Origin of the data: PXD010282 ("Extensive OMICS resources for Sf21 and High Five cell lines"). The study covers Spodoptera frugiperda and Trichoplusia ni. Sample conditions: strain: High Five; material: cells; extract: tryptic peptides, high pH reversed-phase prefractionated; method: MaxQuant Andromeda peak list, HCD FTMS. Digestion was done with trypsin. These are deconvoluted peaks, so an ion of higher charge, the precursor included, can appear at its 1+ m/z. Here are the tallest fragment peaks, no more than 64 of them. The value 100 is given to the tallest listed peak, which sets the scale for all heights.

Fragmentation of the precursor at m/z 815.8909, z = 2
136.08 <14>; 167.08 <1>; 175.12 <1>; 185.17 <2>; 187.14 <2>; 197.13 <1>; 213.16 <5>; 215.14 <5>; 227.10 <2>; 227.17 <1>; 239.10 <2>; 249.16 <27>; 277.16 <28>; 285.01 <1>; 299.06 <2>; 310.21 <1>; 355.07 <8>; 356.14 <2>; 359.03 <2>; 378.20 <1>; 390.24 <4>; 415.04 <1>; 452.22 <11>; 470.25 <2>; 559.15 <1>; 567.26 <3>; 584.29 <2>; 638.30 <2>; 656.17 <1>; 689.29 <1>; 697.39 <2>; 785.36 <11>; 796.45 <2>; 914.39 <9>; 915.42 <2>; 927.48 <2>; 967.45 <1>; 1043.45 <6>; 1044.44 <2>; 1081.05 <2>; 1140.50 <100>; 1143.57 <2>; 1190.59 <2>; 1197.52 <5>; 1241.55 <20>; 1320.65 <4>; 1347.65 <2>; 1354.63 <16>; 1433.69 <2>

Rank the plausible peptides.
YLLTPEEFADYNR
Probability correct: 0.99
Alternative assignments: n/a

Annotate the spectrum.
1140.50 y9+; 277.16 b2+; 249.16 a2+; 1241.55 y10+; 1354.63 y11+; 136.08 imm Y; 452.22 y3+; 785.36 y6+; 914.39 y7+; 1043.45 y8+; 215.14 internal LT; 390.24 b3+; 567.26 y4+; 638.30 y5+; 356.14 internal PEE; 187.14 internal LT-CO; 227.10 internal PE; 227.17 internal LL; 175.12 y1+; 197.13 internal LT-H2O